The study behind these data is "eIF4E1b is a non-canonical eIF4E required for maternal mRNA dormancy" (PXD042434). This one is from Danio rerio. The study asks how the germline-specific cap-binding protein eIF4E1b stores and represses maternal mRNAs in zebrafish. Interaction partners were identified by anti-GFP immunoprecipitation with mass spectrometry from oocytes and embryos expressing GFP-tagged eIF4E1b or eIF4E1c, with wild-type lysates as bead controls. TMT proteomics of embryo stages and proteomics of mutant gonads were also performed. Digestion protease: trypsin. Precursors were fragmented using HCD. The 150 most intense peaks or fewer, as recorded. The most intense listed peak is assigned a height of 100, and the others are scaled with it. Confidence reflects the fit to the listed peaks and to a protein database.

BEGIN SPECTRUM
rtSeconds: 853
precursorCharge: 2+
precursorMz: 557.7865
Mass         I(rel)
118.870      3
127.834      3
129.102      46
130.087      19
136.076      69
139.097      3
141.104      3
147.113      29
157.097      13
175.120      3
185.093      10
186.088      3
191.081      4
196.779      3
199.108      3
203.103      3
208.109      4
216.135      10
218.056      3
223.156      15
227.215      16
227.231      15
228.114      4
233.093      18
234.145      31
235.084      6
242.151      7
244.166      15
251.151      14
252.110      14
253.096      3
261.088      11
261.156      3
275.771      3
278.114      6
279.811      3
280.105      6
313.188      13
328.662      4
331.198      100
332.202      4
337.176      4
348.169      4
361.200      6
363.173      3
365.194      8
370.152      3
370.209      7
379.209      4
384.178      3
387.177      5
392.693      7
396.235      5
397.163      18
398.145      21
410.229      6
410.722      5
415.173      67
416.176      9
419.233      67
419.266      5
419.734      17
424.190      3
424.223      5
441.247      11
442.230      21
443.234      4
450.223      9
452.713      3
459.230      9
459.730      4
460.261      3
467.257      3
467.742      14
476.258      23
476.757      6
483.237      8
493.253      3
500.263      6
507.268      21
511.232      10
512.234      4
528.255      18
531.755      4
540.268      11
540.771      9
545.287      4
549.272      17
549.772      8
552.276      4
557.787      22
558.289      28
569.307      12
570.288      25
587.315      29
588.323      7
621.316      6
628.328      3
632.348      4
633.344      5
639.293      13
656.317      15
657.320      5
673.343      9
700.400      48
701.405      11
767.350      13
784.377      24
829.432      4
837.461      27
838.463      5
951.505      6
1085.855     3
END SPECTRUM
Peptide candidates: {"YNHIQQPSK": "99%"}
Molecular formula: C49H75N15O15 | Mass error: +1.6 ppm | Matched intensity: 80% | Cleavages seen: 8 of 8 | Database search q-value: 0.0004 | Protein match: Eukaryotic translation initiation factor 4E family member 1c isoform X1 (eif4e1c, A0AC58H109) | Observed mass: 1113.558 Da | Termini: one end was not made by the enzyme | Residues whose order the peaks leave open: none
Fragment annotation:
129.102  y1-H2O
130.087  y1-NH3
136.076  imm(Y)
147.113  y1
157.097  internal-PS-CO
185.093  internal-PS
216.135  y2-H2O
223.156  internal-HI-CO
234.145  y2
242.151  internal-IQ
251.151  internal-HI
252.110  internal-NH
261.088  b2-NH3
278.114  b2
313.188  y3-H2O
328.662  b5++
331.198  y3
332.202  y3 M+1
365.194  internal-NHI
370.209  internal-IQQ
379.209  internal-HIQ
384.178  b6-NH3++
387.177  a3
392.693  b6++
397.163  b3-H2O
398.145  b3-NH3
410.229  y7-H2O++
410.722  y7-NH3++
415.173  b3
416.176  b3 M+1
419.233  y7++
419.734  y7++ M+1
441.247  y4-H2O
442.230  y4-NH3
443.234  y4-NH3 M+1
467.742  y8-NH3++
476.258  y8++
476.757  y8++ M+1
493.253  internal-NHIQ
500.263  a4
507.268  internal-HIQQ
511.232  b4-NH3
512.234  b4-NH3 M+1
528.255  b4
549.272  parent-NH3++
549.772  parent-NH3++ M+1
557.787  parent++
558.289  parent++ M+1
569.307  y5-H2O
570.288  y5-NH3
587.315  y5
588.323  y5 M+1
639.293  b5-NH3
656.317  b5
657.320  b5 M+1
700.400  y6
701.405  y6 M+1
767.350  b6-NH3
784.377  b6
837.461  y7
838.463  y7 M+1
951.505  y8